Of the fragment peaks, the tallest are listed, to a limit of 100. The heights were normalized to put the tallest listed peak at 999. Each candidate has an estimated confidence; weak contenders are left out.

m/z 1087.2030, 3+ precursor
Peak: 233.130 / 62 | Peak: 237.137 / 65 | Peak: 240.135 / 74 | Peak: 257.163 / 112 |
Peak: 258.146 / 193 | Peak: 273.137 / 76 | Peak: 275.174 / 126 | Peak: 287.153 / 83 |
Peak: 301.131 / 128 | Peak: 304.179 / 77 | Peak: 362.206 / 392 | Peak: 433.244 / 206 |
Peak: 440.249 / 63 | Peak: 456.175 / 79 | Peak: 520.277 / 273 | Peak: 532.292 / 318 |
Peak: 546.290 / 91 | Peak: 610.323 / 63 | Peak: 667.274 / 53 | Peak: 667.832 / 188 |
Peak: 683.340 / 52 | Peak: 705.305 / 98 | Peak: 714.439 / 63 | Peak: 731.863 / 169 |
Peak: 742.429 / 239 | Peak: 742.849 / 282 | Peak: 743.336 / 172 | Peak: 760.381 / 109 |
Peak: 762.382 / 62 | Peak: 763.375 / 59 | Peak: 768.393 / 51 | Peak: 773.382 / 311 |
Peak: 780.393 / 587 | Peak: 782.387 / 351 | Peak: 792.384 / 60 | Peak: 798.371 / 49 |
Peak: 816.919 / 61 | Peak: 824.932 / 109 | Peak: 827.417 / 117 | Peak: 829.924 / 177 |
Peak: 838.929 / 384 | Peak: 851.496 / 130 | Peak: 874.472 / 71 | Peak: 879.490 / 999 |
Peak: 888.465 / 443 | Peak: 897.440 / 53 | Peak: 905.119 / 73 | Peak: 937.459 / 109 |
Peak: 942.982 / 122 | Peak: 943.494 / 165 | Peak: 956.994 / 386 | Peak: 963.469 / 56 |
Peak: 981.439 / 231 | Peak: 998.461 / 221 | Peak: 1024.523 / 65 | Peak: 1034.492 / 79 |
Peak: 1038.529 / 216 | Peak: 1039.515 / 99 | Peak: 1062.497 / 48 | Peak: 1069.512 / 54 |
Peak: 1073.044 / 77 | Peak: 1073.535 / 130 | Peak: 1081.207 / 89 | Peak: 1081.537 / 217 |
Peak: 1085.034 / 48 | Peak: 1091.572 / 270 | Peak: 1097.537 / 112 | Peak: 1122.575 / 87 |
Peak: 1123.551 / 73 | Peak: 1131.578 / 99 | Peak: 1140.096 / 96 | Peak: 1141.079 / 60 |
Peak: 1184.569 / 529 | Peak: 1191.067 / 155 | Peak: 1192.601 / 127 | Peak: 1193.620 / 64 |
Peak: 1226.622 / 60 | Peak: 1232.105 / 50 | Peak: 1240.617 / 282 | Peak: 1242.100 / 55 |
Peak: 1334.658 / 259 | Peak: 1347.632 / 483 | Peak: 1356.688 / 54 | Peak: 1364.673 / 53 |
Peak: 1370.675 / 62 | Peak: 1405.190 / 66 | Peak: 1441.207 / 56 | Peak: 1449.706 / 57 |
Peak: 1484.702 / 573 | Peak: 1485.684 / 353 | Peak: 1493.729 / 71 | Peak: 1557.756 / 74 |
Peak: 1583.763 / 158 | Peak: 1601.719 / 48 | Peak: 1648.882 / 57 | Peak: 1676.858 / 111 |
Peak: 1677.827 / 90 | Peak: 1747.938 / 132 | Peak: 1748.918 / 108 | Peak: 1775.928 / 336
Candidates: {"FRVEPLHPDQDQTLVHYSVW[+31.9898]PYSASQK": "highly likely, 90%"}
PTMs: dioxidation on W20; Chemical formula: C148H215N39O45; Calculated mass: 3258.5734 Da; Error: +4.2 ppm; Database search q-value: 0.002; Order taken from the database: F1-R2, V3-E4, P5-L6, P8-D9, Q26-K27
Peak identities: 879.490 is b_7 | 780.393 is y_7 | 1484.702 is y_12 | 1184.569 is y_10 | 1347.632 is y_11 | 888.465 is b_15 2+ | 362.206 is y_3 | 956.994 is b_16 2+ | 838.929 is b_14 2+ | 782.387 is b_13 2+ | 1775.928 is b_15 | 532.292 is b_4 | 773.382 is b_13-H2O 2+ | 742.849 is y_12 2+ | 1240.617 is b_20 2+ | 520.277 is y_5 | 1091.572 is b_9 | 1334.658 is b_11 | 742.429 is b_6 | 981.439 is y_8-NH3 | 998.461 is y_8 | 1081.537 is p-NH3 3+ | 1038.529 is b_17 2+ | 433.244 is y_4 | 258.146 is y_2-NH3 | 667.832 is b_11 2+ | 829.924 is b_14-H2O 2+ | 731.863 is b_12 2+ | 1583.763 is y_13 | 1191.067 is y_20 2+ | 1747.938 is a_15 | 851.496 is a_7 | 1073.535 is b_18-NH3 2+ | 301.131 is HY internal | 275.174 is y_2 | 1097.537 is y_9 | 257.163 is y_2-H2O | 1676.858 is b_14 | 1131.578 is b_19 2+ | 546.290 is b_9 2+ | 1081.207 is p-H2O 3+ | 1122.575 is b_19-H2O 2+ | 287.153 is b_2-NH3 | 456.175 is PDQD internal | 1073.044 is b_18-H2O 2+ | 304.179 is b_2 | 273.137 is HY-CO internal | 1405.190 is b_23-H2O 2+ | 237.137 is VH internal | 440.249 is b_7 2+ | 610.323 is b_10 2+ | 714.439 is a_6 | 1370.675 is b_22 2+ | 762.382 is y_7-H2O | 792.384 is y_13 2+ | 763.375 is y_7-NH3 | 1449.706 is b_24 2+ | 1364.673 is y_23 2+ | 683.340 is y_6 | 1232.105 is b_20-NH3 2+ | 1085.034 is y_18 2+

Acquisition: The sample was obtained from Bombyx mori. The sample was digested using trypsin. Measured on Orbitrap Exploris 480 (HCD).